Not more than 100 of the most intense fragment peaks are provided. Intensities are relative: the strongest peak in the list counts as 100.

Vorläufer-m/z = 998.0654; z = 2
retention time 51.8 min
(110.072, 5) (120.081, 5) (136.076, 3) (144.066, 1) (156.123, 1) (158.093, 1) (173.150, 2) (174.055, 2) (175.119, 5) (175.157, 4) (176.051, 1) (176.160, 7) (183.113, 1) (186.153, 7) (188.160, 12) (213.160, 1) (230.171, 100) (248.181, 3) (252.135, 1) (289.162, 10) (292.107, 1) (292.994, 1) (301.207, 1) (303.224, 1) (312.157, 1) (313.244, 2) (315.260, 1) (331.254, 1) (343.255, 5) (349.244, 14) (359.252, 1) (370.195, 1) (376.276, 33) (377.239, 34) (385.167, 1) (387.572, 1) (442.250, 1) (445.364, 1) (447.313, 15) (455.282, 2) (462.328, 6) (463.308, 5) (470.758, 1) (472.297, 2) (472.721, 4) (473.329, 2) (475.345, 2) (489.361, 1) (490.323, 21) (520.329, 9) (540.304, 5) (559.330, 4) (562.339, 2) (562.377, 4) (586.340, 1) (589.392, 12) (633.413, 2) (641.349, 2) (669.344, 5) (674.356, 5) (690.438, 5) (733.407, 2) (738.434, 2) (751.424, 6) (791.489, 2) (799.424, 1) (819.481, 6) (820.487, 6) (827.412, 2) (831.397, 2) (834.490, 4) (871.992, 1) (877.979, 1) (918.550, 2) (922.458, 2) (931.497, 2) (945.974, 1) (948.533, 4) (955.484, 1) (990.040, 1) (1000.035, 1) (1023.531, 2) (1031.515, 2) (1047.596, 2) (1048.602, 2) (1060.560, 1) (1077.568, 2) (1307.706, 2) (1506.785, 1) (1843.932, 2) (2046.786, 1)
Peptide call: (tmt)-FLVTEVENGGSLGSK(tmt)
Match probability: 0.99
Lower-ranked matches: n/a
Elemental formula: C83[13C]8H149N19[15N]2O28
Backbone bonds with an ion: 12 of 14
Observed mass: 1994.116 Da
Assigned peaks:
y1: 376.276
y2: 463.308
y3: 520.329
y4: 633.413
y7: 834.490
y8: 948.533
y9: 1077.568
b1: 377.239
b2: 490.323
b3: 589.392
b4: 690.438
b5: 819.481
b6: 918.550
b7: 1047.596
y1-17: 359.252
y8-17: 931.497
a1: 349.244
a2: 462.328
a5: 791.489
imm(F): 120.081
cleaved tag: 230.171
b5 M+1: 820.487
b7 M+1: 1048.602

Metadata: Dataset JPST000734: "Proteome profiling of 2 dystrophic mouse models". The sample derives from Mus musculus. Recorded for this sample: strain: C57BL/6 background; material: tibialis anterior muscle; health: mixed: healthy and Duchenne muscular dystrophy models; time: 80 weeks of age; multiplexed genotypes: wild type, mdx, mdx52 (3 mice each); fraction: IEF fraction 54. Enzyme used for proteolysis: trypsin. How were the spectra acquired? On Q Exactive, using HCD.